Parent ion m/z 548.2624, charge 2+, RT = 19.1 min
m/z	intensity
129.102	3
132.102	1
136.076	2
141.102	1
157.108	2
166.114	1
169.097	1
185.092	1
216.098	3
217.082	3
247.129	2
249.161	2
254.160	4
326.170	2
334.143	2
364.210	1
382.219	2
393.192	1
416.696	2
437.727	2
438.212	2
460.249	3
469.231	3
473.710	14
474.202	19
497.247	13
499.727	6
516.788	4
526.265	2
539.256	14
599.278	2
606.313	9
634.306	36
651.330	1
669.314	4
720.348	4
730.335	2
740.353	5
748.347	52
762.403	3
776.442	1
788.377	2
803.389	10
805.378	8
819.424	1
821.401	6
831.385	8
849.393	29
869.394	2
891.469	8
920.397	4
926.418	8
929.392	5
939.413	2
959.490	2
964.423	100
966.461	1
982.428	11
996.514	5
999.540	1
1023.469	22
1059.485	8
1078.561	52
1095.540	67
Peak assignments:
132.102  y1 +L
247.129  y2 +D
599.278  y5 +HNT
939.413  y8 +PQD
254.160  b2 +RP
382.219  b3 +Q
497.247  b4 +D
634.306  b5 +H
748.347  b6 +N
849.393  b7 +T
964.423  b8 +D
364.210  b3-H2O
730.335  b6-H2O
831.385  b7-H2O
473.710  b8-H2O 2+
474.202  b8-NH3 2+
606.313  a5
720.348  a6
821.401  a7
539.256  precursor-H2O 2+
216.098  int(NT)
217.082  int(TD)
Possible identities: {"RPQDHNTDL": "firm, 99%"}
Mass error: -0.2 ppm | Matched intensity: 54% | Order not fixed by the main ion series: none

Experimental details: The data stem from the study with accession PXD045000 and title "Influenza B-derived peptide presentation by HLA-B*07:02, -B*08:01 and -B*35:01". The sample derives from Homo sapiens. No enzymatic digestion preceded the measurement of these peptides. Measured on Q Exactive.